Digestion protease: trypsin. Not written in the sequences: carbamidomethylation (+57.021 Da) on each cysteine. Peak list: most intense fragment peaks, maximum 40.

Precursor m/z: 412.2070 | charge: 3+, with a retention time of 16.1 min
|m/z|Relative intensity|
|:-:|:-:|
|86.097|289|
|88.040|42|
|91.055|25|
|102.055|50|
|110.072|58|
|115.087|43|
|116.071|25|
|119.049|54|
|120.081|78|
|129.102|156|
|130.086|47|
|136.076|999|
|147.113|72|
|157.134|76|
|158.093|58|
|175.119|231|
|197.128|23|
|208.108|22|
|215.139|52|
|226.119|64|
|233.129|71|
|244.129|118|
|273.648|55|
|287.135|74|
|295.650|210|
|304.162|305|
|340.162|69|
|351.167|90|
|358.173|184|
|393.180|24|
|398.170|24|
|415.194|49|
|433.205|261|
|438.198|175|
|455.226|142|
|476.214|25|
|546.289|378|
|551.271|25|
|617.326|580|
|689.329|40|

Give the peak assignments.
86.097 [imm(L/I)], 88.040 [a_1], 102.055 [imm(E)], 136.076 [imm(Y)], 158.093 [y_1-NH3], 175.119 [y_1], 226.119 [b_2-H2O], 244.129 [b_2], 273.648 [y_4++], 287.135 [y_2-NH3], 304.162 [y_2], 340.162 [b_3-H2O], 358.173 [b_3], 415.194 [y_3-H2O], 433.205 [y_3], 438.198 [b_4-NH3], 455.226 [b_4], 546.289 [y_4], 617.326 [y_5], 689.329 [b_6]

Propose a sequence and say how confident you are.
{"DKNPYALEER": "very strong"}

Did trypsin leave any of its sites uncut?
Missed cleavages: 1; C-terminal to K2.

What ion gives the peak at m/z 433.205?
Peak m/z 433.205 -> y_3: the last 3 residues (EER), charge 1+.